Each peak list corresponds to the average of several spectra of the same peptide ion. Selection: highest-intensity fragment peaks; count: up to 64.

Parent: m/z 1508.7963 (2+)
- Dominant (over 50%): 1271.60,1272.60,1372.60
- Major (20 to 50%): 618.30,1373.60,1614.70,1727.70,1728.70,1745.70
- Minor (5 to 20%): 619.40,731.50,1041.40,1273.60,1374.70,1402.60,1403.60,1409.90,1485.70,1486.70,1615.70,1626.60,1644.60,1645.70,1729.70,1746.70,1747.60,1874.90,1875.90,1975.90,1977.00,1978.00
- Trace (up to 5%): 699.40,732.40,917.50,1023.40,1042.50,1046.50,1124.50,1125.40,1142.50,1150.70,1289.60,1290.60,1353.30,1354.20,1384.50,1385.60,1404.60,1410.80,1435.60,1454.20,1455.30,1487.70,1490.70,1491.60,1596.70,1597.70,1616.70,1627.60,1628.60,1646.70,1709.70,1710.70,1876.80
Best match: VVLSC(cam)ASPQVTFLELTPQEWLPGAFVK (0.99)
Formula: C141H218N32O39S
Share of listed intensity explained: 82%
From protein: Pyridine nucleotide-disulfide oxidoreductase domain-containing protein 2 (Pyroxd2, Q68FT3)
Labelled peaks:
y6	618.30
y8	917.50
y9	1046.50
y11	1271.60
y12	1372.60
y13	1485.70
y14	1614.70
y15	1727.70
y16	1874.90
y17	1975.90
y20(2+)	1150.70
y24(2+)	1353.30
b10	1041.40
b11	1142.50
b12	1289.60
b13	1402.60
b15	1644.60
b16	1745.70
y14-H2O	1596.70
b10-H2O	1023.40
b11-H2O	1124.50
b11-NH3	1125.40
y6 iso1	619.40
b10 iso1	1042.50
y11 iso1	1272.60
b12 iso1	1290.60
y12 iso1	1373.60
b13 iso1	1403.60
y13 iso1	1486.70
y14 iso1	1615.70
b15 iso1	1645.70
y15 iso1	1728.70
b16 iso1	1746.70
y16 iso1	1875.90
y17 iso1	1977.00

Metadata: Material from Rattus norvegicus was analysed. Fragment ions were generated by CID. Fragment masses are of low resolution, good to about 0.5 m/z.